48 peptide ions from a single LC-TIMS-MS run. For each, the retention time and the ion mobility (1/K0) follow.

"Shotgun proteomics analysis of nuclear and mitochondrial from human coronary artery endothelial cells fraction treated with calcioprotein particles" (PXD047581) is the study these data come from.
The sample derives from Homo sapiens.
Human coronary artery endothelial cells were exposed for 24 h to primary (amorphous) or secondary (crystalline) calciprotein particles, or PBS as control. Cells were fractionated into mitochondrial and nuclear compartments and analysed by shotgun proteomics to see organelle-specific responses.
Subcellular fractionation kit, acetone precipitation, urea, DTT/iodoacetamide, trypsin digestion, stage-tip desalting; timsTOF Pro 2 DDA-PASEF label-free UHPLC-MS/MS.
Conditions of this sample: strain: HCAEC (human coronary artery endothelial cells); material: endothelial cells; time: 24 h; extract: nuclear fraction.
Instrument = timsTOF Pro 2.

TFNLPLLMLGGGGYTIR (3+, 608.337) RT 52.2 min; 1/K0 = 0.932
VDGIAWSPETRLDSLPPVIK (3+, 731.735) RT 43.9 min; 1/K0 = 0.916
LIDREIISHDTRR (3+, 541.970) RT 11.4 min; 1/K0 = 0.808
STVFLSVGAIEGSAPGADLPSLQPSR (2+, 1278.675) RT 47.9 min; 1/K0 = 1.309
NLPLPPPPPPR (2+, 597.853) RT 27.4 min; 1/K0 = 0.902
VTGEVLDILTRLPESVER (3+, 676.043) RT 47.7 min; 1/K0 = 0.868
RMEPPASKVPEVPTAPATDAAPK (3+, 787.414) RT 21.8 min; 1/K0 = 0.952
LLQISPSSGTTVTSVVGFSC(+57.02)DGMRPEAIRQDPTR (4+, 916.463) RT 40.9 min; 1/K0 = 1.069
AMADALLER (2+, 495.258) RT 23.4 min; 1/K0 = 0.841
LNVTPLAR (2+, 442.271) RT 19.1 min; 1/K0 = 0.783
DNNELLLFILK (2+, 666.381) RT 51.9 min; 1/K0 = 0.949
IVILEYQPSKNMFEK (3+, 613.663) RT 34.9 min; 1/K0 = 0.876
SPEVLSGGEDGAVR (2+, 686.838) RT 16.3 min; 1/K0 = 0.930
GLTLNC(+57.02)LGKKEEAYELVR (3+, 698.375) RT 28.4 min; 1/K0 = 0.954
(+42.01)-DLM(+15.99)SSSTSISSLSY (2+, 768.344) RT 44.1 min; 1/K0 = 1.014
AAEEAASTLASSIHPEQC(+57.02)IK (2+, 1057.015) RT 26.4 min; 1/K0 = 1.288
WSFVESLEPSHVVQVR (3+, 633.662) RT 40.5 min; 1/K0 = 0.873
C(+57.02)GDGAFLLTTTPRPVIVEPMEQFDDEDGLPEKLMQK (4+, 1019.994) RT 49.2 min; 1/K0 = 1.065
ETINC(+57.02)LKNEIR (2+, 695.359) RT 16.4 min; 1/K0 = 1.000
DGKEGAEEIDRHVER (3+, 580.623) RT 8.6 min; 1/K0 = 0.835
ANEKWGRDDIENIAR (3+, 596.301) RT 17.7 min; 1/K0 = 0.835
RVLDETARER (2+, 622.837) RT 7.4 min; 1/K0 = 0.931
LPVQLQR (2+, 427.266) RT 16.8 min; 1/K0 = 0.772
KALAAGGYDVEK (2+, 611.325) RT 10.6 min; 1/K0 = 0.943
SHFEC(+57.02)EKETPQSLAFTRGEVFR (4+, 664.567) RT 24.8 min; 1/K0 = 0.936
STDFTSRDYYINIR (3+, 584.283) RT 27.8 min; 1/K0 = 0.834
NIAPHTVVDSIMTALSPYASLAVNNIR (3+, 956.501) RT 52.6 min; 1/K0 = 1.029
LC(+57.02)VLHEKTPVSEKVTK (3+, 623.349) RT 13.2 min; 1/K0 = 0.878
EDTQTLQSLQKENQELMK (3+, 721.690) RT 25.9 min; 1/K0 = 0.927
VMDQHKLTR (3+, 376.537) RT 7.3 min; 1/K0 = 0.720
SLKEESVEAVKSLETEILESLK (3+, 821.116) RT 50.9 min; 1/K0 = 0.947
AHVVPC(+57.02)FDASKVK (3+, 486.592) RT 15.2 min; 1/K0 = 0.790
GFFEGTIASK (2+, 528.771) RT 24.8 min; 1/K0 = 0.856
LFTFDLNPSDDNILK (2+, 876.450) RT 48.5 min; 1/K0 = 1.115
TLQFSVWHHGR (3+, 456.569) RT 18.5 min; 1/K0 = 0.745
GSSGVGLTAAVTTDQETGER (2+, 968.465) RT 22.0 min; 1/K0 = 1.123
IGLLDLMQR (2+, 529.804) RT 44.1 min; 1/K0 = 0.876
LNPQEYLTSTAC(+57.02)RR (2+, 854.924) RT 22.4 min; 1/K0 = 1.119
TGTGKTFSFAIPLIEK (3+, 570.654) RT 42.0 min; 1/K0 = 0.854
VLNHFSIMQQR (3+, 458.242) RT 20.3 min; 1/K0 = 0.745
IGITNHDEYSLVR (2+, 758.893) RT 22.5 min; 1/K0 = 1.044
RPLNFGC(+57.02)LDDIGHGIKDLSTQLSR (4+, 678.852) RT 41.8 min; 1/K0 = 0.906
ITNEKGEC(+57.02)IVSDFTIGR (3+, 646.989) RT 29.3 min; 1/K0 = 0.846
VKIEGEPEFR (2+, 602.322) RT 16.2 min; 1/K0 = 0.931
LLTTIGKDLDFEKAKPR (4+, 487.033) RT 25.0 min; 1/K0 = 0.785
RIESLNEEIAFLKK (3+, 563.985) RT 36.9 min; 1/K0 = 0.833
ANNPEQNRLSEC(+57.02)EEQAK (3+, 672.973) RT 9.8 min; 1/K0 = 0.871
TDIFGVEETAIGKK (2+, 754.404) RT 29.9 min; 1/K0 = 1.050